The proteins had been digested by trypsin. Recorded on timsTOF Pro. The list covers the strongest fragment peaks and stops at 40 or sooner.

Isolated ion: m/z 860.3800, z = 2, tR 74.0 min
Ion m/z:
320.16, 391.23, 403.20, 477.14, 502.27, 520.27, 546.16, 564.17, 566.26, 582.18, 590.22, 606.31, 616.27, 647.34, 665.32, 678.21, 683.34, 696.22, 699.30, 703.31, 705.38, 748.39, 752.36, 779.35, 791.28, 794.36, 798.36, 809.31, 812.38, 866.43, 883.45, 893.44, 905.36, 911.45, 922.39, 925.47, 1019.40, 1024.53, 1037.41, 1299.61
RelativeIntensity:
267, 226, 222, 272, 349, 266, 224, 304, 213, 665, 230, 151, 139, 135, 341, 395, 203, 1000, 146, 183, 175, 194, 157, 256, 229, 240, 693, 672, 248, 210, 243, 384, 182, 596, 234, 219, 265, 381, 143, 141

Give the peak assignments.
582.18	y5
696.22	y6
809.31	y7
922.39	y8
1037.41	y9
320.16	b3
520.27	b5
683.34	b6
798.36	b7
911.45	b8
1024.53	b9
564.17	y5-H2O
678.21	y6-H2O
905.36	y8-NH3
1019.40	y9-H2O
502.27	b5-H2O
665.32	b6-H2O
893.44	b8-H2O
883.45	a8
477.14	internal-NC[Carbamidomethyl]SD

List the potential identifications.
VGYVTYDLLNC[Carbamidomethyl]SDSN
Match confidence: 0.99